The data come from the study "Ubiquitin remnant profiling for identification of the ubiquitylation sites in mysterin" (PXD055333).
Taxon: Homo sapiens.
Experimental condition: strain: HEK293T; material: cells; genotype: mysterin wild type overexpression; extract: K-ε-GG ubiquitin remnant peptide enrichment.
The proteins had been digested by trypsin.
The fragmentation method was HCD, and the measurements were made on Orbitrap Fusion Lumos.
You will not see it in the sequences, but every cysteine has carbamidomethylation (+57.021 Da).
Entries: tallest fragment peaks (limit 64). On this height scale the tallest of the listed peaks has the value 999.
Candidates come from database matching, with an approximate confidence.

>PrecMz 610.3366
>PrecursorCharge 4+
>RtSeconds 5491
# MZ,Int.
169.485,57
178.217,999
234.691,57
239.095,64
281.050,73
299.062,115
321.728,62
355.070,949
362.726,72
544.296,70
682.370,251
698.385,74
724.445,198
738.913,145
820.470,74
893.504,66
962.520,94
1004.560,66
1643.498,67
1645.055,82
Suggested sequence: GLK[GG]MAVTFIGNSTAIQELFKR (weak, 60%)
Precursor neutral mass: 2437.317 Da
Fragment ions: {"544.296": "b4", "682.370": "y12^2", "738.913": "y13^2", "820.470": "y6", "962.520": "b8"}